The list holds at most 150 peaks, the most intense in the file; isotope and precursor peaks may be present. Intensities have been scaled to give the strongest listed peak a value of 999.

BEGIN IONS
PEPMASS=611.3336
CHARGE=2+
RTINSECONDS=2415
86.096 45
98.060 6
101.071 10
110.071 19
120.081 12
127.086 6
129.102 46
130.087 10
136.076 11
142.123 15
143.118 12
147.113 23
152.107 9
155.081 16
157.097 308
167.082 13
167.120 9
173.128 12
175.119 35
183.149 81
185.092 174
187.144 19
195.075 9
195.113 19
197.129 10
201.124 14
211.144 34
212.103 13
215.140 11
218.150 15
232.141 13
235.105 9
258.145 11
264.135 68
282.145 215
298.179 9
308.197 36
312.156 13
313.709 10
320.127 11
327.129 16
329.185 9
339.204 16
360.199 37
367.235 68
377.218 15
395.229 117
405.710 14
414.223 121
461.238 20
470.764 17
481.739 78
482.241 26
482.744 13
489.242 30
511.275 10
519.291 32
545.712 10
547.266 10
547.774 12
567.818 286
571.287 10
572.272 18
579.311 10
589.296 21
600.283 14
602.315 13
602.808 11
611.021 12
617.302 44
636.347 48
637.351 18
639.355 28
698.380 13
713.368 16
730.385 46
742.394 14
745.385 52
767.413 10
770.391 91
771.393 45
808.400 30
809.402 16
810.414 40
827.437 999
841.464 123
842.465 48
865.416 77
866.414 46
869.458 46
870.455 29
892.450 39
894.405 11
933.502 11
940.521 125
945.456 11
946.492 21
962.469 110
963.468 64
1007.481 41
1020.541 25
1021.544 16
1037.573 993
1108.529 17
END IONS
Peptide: SPPLPLQEQGR
Match probability: 99%
PTMs: none
Elemental formula: C53H88N16O17
Protein: Uncharacterized protein (TGME49_240060, A0A125YYK6)
Taxon: Toxoplasma gondii
Neutral mass: 1220.653 Da
Stretches of unproven order: none
Marked peaks: y1 175.12, y2 232.14, y3 360.20, y4 489.24, y5 617.30, y6 730.39, y7 827.44, y7²⁺ 414.22, y8 940.52, y8²⁺ 470.76, y9 1037.57, y9²⁺ 519.29, y10²⁺ 567.82, b2 185.09, b3 282.15, b4 395.23, y7-NH3 810.41, y7-NH3²⁺ 405.71, y9-NH3 1020.54, b2-H2O 167.08, b3-H2O 264.14, b4-H2O 377.22, a2 157.10, a4 367.24, int. PL-CO 183.15, int. PP 195.11, int. PL 211.14, int. PPL 308.20, int. PLQ 339.20, immonium L/I 86.10, immonium Q 101.07, y9-NH3 iso1 1021.54

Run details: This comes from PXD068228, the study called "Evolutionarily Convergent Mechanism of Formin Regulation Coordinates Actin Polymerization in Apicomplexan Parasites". The sample originates from Toxoplasma gondii ME49. Recorded for this sample: strain: ME49; extract: in-gel tryptic digest. Cleaved with trypsin. For these measurements the instrument was Orbitrap Eclipse.